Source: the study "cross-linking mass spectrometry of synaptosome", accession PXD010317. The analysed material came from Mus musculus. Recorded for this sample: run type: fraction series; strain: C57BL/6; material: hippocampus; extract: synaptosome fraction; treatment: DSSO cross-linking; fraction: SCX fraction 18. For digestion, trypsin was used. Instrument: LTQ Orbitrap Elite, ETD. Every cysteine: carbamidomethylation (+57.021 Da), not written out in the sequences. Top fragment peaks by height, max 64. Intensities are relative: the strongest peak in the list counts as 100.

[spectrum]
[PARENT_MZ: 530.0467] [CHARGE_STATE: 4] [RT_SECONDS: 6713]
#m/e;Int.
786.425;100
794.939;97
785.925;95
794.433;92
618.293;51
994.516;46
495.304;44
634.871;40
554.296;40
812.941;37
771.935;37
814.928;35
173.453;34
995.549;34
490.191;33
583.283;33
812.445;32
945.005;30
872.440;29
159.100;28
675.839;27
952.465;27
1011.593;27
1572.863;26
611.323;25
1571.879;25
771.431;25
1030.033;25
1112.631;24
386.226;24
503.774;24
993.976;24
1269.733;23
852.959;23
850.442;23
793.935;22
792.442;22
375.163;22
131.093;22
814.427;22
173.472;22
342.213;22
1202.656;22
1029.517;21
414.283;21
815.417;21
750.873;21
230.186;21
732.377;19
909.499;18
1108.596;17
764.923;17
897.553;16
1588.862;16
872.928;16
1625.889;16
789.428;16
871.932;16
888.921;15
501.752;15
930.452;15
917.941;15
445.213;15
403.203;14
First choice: IVAGHEPERTNELLQLIGK, high, 99%
Chemical formula: C93H157N27O29
Theoretical neutral mass: 2116.1641 Da
Mass error: -3.0 ppm
Explained intensity: 27%
Protein's organism: Mus musculus
Precursor neutral mass: 2116.158 Da
Labelled peaks:
* 131.093 = z1
* 230.186 = c2
* 414.283 = z4
* 495.304 = c5
* 503.774 = c9(2+)
* 554.296 = c10(2+)
* 611.323 = c11(2+)
* 634.871 = z11(2+)
* 675.839 = c12(2+)
* 732.377 = c13(2+)
* 812.445 = z14(2+)
* 812.941 = z14(2+) M+1
* 850.442 = c8
* 852.959 = c15(2+)
* 897.553 = z8
* 909.499 = c16(2+)
* 945.005 = z17(2+)
* 1011.593 = z9
* 1112.631 = z10